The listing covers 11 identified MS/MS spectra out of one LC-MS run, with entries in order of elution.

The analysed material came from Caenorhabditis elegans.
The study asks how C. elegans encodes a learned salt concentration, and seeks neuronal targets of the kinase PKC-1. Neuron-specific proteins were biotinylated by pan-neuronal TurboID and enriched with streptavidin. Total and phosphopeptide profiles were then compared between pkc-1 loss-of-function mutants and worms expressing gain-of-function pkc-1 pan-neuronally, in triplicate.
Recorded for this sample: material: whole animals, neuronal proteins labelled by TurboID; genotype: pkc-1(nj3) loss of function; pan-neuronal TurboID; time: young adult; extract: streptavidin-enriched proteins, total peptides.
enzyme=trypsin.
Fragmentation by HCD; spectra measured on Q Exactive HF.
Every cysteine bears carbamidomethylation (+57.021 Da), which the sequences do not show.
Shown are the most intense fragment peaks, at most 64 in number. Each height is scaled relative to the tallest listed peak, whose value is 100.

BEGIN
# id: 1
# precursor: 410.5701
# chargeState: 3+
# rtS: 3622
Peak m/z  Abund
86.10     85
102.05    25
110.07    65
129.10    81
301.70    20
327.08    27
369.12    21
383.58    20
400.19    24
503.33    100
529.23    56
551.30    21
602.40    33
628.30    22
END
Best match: RNEEVVSIRK
Probability correct: 0.90
Fragment ions: immonium L/I = 86.10, immonium E = 102.05, y1-H2O = 129.10, y5²⁺ = 301.70, b3 = 400.19, y4 = 503.33, b4 = 529.23, y5 = 602.40, b5 = 628.30

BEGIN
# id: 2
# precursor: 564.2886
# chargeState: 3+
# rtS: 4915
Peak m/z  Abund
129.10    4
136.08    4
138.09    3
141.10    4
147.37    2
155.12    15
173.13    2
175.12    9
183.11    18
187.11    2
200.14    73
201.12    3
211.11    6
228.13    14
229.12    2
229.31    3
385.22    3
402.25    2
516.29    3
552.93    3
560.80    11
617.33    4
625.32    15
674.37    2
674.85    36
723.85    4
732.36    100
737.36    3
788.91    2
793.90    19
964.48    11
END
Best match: NLDVERPSYTNLNR
Probability correct: 0.99
Fragment ions: immonium Y = 136.08, y1 = 175.12, a2 = 200.14, int. LD-CO = 201.12, b2-NH3 = 211.11, b2 = 228.13, int. LD = 229.12, y3-NH3 = 385.22, y3 = 402.25, y4 = 516.29, y9²⁺ = 560.80, y5 = 617.33, y10²⁺ = 625.32, y11²⁺ = 674.85, y12-NH3²⁺ = 723.85, y12²⁺ = 732.36, y13²⁺ = 788.91, y8 = 964.48

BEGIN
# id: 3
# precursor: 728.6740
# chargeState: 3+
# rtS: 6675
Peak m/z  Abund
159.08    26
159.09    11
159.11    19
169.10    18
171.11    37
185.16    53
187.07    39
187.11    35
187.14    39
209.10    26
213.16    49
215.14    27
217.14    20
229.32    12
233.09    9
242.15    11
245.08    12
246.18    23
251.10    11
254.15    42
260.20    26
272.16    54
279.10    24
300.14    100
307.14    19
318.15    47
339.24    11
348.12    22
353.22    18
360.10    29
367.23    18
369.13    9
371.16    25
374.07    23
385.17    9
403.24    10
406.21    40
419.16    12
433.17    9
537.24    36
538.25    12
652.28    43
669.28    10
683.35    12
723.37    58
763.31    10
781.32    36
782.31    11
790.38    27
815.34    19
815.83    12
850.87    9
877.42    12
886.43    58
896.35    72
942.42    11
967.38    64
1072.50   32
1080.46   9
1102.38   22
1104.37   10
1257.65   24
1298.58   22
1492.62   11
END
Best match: GLTLVAHCMEGEYADNYLK
Probability correct: 0.99
Fragment ions: b2 = 171.11, b3-H2O = 254.15, y2 = 260.20, b3 = 272.16, b4-H2O = 367.23, int. AHC = 369.13, y6 = 723.37, y13²⁺ = 815.34, y14²⁺ = 850.87, y7 = 886.43, y9 = 1072.50, b12 = 1298.58, y12 = 1492.62

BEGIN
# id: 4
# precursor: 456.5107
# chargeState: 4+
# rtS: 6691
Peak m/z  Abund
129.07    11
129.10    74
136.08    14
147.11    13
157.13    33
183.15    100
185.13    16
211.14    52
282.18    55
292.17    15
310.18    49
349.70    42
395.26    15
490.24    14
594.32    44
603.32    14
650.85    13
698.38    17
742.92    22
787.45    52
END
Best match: GAPLAIIAFRDPYKYK
Probability correct: 0.90
Fragment ions: b2 = 129.07, y1-H2O = 129.10, immonium Y = 136.08, y1 = 147.11, int. APL = 282.18, y2-H2O = 292.17, y2 = 310.18, y5²⁺ = 349.70, int. PLAI = 395.26, int. AFRD = 490.24, y9²⁺ = 594.32, y10²⁺ = 650.85, y5 = 698.38, y12²⁺ = 742.92

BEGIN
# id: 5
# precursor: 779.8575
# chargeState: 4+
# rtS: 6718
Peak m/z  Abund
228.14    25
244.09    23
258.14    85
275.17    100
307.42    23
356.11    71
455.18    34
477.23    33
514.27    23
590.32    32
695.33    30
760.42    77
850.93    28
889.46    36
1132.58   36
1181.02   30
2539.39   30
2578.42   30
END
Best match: QDEVQIHCYDEYSAFVDKEGILSDQK
Probability correct: 0.90
Fragment ions: int. VQ = 228.14, b2 = 244.09, y2-NH3 = 258.14, y2 = 275.17, b3-NH3 = 356.11, b4-NH3 = 455.18, y4 = 477.23, y5 = 590.32, b6-H2O = 695.33, y7 = 760.42, y8 = 889.46, y10 = 1132.58

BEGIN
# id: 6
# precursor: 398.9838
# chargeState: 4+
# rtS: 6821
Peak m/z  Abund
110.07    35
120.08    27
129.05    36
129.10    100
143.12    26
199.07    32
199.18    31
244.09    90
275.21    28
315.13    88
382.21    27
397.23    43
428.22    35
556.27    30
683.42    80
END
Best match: QDALQLLQSAIHKK
Probability correct: 0.90
Fragment ions: immonium H = 110.07, y1-H2O = 129.10, b2 = 244.09, y2 = 275.21, b3 = 315.13, y7-H2O²⁺ = 397.23, b4 = 428.22, b5 = 556.27, y6 = 683.42

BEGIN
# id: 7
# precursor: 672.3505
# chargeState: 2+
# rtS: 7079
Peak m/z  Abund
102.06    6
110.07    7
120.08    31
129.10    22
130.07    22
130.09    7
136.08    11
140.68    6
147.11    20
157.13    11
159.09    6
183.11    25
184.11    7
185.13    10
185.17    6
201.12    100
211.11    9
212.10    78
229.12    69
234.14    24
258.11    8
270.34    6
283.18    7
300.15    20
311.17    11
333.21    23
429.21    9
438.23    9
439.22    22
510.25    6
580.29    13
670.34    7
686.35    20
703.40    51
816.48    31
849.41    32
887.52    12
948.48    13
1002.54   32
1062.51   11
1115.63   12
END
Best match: IAPNVYTFFGSK
Probability correct: 0.99
Fragment ions: immonium F = 120.08, y1-H2O = 129.10, y1-NH3 = 130.09, immonium Y = 136.08, y1 = 147.11, a2 = 157.13, b2 = 185.13, y2 = 234.14, int. PNV = 311.17, y4 = 438.23, y10²⁺ = 580.29, y6 = 686.35, y7 = 849.41, y8 = 948.48, y9 = 1062.51
Probably co-isolated: EVLDALGEALVSK, 2+, precursor 672.38. Ions: b2 = 229.12, y3 = 333.21, y7 = 703.40, y8 = 816.48, y9 = 887.52, y10 = 1002.54, y11 = 1115.63

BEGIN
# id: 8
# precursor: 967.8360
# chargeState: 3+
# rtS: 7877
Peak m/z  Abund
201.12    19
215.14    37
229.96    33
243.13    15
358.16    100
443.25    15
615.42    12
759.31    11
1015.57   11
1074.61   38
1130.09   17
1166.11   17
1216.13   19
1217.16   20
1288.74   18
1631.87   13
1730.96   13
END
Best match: IEDITANDLGEVDEVTITKDDTLLLR
Probability correct: 0.90
Fragment ions: int. VT = 201.12, a2 = 215.14, b2 = 243.13, b3 = 358.16, int. EVTI = 443.25, y5 = 615.42, y18²⁺ = 1015.57, y9 = 1074.61, y20²⁺ = 1130.09, y22²⁺ = 1216.13, y11 = 1288.74, y14 = 1631.87, y15 = 1730.96

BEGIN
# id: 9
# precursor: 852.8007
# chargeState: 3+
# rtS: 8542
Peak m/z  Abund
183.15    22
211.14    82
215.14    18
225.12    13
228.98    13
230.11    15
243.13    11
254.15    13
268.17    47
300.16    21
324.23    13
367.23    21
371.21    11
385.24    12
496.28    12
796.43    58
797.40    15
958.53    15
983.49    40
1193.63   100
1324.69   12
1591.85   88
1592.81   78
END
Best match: EIGITQPIIPGIMPIMGYESIKR
Probability correct: 0.90
Fragment ions: int. PI-CO = 183.15, int. PI = 211.14, a2 = 215.14, b2-H2O = 225.12, int. TQ = 230.11, b2 = 243.13, int. IPG = 268.17, b3 = 300.16, int. PII = 324.23, int. IGIT = 385.24, b5-H2O = 496.28, y14²⁺ = 796.43, y8 = 983.49, y10 = 1193.63, y11 = 1324.69, y14 = 1591.85

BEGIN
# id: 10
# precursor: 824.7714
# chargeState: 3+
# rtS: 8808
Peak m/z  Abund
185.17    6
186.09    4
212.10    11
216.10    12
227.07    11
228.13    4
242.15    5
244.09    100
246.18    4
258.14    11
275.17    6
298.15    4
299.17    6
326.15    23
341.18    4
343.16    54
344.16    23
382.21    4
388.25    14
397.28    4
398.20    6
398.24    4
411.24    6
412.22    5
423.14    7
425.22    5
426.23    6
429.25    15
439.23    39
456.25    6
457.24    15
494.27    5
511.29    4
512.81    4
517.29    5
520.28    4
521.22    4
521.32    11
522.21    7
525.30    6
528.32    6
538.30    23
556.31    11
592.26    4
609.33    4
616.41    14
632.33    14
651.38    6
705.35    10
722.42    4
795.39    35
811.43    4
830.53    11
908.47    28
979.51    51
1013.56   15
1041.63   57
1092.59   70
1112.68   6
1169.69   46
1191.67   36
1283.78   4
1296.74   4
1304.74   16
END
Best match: DQVISDTGTSWLGAPNTIVSAIVK
Probability correct: 0.90
Fragment ions: a2 = 216.10, b2-NH3 = 227.07, int. LGA = 242.15, b2 = 244.09, y2 = 246.18, int. VSA = 258.14, b3 = 343.16, int. PNTI = 426.23, b4 = 456.25, y10²⁺ = 521.32, int. PNTIV = 525.30, y6 = 616.41, y8 = 830.53, y10 = 1041.63, y12 = 1169.69

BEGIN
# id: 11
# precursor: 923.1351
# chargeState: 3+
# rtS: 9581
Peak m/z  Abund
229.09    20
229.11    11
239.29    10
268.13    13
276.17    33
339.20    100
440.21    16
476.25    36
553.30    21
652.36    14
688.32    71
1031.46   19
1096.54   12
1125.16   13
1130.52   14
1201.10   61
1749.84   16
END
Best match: [-17.0265]-QVGVPLDNIVVFMNKVDEVPDAETR
Probability correct: 0.90
Fragment ions: b3 = 268.13, y2 = 276.17, int. PLDN = 440.21, y4 = 476.25, int. PLDNI = 553.30, int. PLDNIV = 652.36, y6 = 688.32, y9 = 1031.46, y10 = 1130.52, y21²⁺ = 1201.10, y15 = 1749.84